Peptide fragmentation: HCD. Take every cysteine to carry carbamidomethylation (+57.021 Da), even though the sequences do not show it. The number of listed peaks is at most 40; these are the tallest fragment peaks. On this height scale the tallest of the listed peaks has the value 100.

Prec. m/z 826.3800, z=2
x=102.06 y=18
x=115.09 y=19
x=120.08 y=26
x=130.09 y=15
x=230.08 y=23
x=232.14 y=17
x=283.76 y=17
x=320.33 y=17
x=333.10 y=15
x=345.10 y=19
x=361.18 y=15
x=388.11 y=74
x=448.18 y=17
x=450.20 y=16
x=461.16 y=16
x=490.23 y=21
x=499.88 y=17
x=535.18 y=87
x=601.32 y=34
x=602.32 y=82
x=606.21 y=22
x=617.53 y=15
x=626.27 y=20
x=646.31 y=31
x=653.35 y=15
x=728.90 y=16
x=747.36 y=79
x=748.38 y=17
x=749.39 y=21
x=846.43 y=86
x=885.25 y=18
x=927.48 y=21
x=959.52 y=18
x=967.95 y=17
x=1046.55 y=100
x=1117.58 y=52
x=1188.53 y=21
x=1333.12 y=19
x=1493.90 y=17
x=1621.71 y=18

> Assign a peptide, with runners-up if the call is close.
(+43.01)-DDNFASIVTGVEEGR
Reliability: 99%

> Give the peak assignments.
102.06: imm. E, 120.08: imm. F, 230.08: int DN, 232.14: y2, 361.18: y3, 388.11: b3, 448.18: int DNFA, 490.23: y4, 535.18: b4, 606.21: b5, 646.31: y6, 747.36: y7, 846.43: y8, 959.52: y9, 1046.55: y10, 1117.58: y11

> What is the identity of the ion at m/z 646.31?
The peak at m/z 646.31 is y6: the last 6 residues (GVEEGR), charge 1+.

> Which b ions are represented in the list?
b3, b4 and b5.

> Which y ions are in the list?
y2, y3, y4, y6, y7, y8, y9, y10 and y11.